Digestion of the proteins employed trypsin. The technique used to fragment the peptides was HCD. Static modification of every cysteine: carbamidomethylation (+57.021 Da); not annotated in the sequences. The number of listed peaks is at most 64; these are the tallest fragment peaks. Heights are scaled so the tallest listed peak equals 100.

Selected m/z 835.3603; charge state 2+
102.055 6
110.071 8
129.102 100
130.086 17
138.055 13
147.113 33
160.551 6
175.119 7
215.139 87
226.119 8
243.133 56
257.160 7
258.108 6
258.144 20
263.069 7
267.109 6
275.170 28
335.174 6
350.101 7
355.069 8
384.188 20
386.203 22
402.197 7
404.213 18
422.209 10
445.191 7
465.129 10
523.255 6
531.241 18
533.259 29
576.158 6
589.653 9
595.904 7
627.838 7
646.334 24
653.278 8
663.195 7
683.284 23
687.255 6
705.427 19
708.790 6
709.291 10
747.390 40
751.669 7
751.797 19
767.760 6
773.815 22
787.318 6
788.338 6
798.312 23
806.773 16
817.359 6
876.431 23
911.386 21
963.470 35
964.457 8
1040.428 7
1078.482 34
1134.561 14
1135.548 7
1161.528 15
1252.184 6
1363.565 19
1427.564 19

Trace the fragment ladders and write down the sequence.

For precursor m/z 835.3603 and charge 2+: neutral mass 1668.706 Da.

Take water plus a proton (19.018) as the start and read the y series from the C-terminus:
y1 147.113: +128.095 = K
y2 275.170: +128.057 = Q
y3 404.213: +129.043 = E
y4 533.259: +129.046 = E
y5 646.334: +113.075 = L/I
y6 747.390: +101.056 = T
y7 876.431: +129.041 = E
y8 963.470: +87.039 = S
y9 1078.482: +115.012 = D
y 1427.564: +349.082 = an open gap
From the last y ion to the intact peptide (MH+): 242.15 = a gap that could be K + N

Stepping through the b ions from the N-terminus, beginning from a proton (1.007):
b2 243.133: +242.126 = a gap that could be E + L/I, or K + N
b4 445.191: +202.058 = a gap that could be A + M, or D + S

The complement of y 1078.482 lies 147.05 from b 445.191: M(+15.99)

From these steps alone: (242.126 Da)(202.058 Da)M(ox)DSETLEEQK. Leu and Ile weigh the same, so both are written L.

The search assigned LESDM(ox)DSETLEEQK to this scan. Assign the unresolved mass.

The gap of 242.126 is LE, calculated 242.127.
The gap of 202.058 is SD, calculated 202.059.
The whole peptide comes to 1668.704 Da, against 1668.706 measured.

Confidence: 0.99
Labelled peaks:
- 129.102: y1-H2O
- 215.139: a2
- 243.133: b2
- 747.390: y6
- 963.470: y8
- 1078.482: y9
- 147.113: y1
- 533.259: y4
- 275.170: y2
- 646.334: y5
- 876.431: y7
- 386.203: y3-H2O
- 258.144: y2-NH3
- 1427.564: y12
- 404.213: y3
- 531.241: y9-NH3^2+
- 130.086: y1-NH3
- 1161.528: y10-CH4SO
- 465.129: int. SDM(ox)D
- 263.069: int. DM(ox)
- 257.160: y2-H2O
- 350.101: int. SDM(ox)
- 445.191: b4
- 102.055: E immonium
- 258.108: int. EQ